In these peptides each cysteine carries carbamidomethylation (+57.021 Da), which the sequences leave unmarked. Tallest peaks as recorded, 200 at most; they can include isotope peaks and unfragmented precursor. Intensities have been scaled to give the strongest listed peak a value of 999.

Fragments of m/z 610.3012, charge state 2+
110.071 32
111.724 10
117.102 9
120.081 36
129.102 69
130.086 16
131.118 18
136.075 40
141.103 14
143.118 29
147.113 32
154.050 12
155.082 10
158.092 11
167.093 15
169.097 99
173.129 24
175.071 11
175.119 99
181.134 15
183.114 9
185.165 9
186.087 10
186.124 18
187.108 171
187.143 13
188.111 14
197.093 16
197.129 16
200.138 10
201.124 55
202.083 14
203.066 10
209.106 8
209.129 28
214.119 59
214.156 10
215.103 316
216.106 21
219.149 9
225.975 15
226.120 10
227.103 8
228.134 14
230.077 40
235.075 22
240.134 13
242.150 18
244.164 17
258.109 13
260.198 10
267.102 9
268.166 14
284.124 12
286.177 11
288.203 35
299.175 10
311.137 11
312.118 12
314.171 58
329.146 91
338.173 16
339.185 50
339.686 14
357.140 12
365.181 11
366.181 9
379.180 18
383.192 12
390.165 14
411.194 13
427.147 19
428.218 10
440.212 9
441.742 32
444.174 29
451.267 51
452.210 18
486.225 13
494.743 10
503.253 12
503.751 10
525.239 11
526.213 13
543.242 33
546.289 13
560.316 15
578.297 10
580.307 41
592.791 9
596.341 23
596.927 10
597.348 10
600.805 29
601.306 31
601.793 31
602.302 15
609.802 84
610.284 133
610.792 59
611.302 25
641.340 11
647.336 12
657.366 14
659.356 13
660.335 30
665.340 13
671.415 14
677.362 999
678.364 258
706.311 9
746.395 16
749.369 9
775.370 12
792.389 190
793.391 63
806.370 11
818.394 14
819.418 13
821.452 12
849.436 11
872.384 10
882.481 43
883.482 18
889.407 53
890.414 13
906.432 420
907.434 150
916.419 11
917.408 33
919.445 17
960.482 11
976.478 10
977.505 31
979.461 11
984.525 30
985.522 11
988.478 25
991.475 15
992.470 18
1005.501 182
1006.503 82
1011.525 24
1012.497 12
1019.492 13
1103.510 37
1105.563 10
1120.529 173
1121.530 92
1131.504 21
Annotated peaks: y1 +R = 175.119; y2 +I = 288.203; y3 +Y = 451.267; y4 +E = 580.307; y5 +P = 677.362; y5(2+) = 339.185; y6 +D = 792.389; y7 +N = 906.432; y8 +V = 1005.501; y8(2+) = 503.253; y9 +D = 1120.529; b2 +VD = 215.103; b3 +V = 314.171; b4 +N = 428.218; b5 +D = 543.242; y1-17 = 158.092; y5-18 = 659.356; y5-17 = 660.335; y7-17 = 889.407; y8-17 = 988.478; y8-17(2+) = 494.743; y9-17 = 1103.510; b2-18 = 197.093; b5-17 = 526.213; a2 = 187.108; a3 = 286.177; parent-17(2+) = 601.793; int(VN-28) = 186.124; int(ND-28) = 202.083; int(VN) = 214.119; int(PE) = 227.103; int(ND) = 230.077; int(DVN) = 329.146; int(PEY) = 390.165; int(DVND) = 444.174; imm Y = 136.075; a2 isotope = 188.111; b2 isotope = 216.106; y5(2+) isotope = 339.686; y8(2+) isotope = 503.751; y5 isotope = 678.364; y6 isotope = 793.391; y7-17 isotope = 890.414; y7 isotope = 907.434; y8 isotope = 1006.503; y9 isotope = 1121.530
First choice: VDVNDPEYIR
Match probability: 0.99
Modifications: none | Elemental formula: C53H82N14O19 | Theoretical neutral mass: 1218.5881 Da | Precursor mass error: -0.2 ppm | Share of listed intensity explained: 67% | Bond coverage: 9 of 9

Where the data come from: The sample is from Scophthalmus maximus. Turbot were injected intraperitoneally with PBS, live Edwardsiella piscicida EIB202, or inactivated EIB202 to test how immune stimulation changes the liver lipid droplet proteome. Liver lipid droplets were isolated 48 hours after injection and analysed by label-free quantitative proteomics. The sample: material: liver lipid droplets; time: 48 hours post-injection; treatment: PBS injection (control). Digestion enzyme: trypsin. Spectra were acquired by HCD fragmentation; the instrument was Q Exactive HF.